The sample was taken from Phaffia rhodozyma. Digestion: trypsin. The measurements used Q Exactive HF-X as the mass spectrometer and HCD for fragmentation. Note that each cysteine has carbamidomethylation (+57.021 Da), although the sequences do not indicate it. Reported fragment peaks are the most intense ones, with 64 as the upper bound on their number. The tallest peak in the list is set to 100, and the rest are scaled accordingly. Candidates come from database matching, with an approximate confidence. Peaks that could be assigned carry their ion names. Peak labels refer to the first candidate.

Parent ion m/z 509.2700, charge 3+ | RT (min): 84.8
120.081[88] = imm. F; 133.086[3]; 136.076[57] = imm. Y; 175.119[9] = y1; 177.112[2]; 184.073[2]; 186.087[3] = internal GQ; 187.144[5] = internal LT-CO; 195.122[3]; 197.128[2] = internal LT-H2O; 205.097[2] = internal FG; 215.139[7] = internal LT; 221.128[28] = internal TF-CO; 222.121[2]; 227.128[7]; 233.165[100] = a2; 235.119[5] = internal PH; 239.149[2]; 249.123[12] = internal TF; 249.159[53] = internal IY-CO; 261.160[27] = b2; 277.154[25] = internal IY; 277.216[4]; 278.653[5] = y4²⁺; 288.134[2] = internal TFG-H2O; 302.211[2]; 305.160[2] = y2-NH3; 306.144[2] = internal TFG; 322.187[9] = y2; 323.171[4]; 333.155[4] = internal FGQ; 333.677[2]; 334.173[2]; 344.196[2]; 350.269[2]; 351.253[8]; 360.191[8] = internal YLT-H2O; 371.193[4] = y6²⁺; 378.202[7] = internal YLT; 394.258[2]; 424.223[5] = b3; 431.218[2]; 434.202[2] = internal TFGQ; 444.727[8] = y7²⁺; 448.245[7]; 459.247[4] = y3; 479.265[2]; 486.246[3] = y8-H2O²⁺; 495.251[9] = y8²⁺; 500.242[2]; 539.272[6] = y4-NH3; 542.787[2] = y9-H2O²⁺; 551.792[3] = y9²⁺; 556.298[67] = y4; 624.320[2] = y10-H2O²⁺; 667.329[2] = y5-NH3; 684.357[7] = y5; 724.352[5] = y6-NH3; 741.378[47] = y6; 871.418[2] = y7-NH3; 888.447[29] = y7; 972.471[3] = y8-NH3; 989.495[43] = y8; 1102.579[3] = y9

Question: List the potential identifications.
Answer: FIYLTFGQPHFR (prob. 99%)

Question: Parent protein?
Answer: Predicted spermine/spermidine synthase (A0A0F7SEW8), residues 177 to 188.

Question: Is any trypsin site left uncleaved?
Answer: It has none.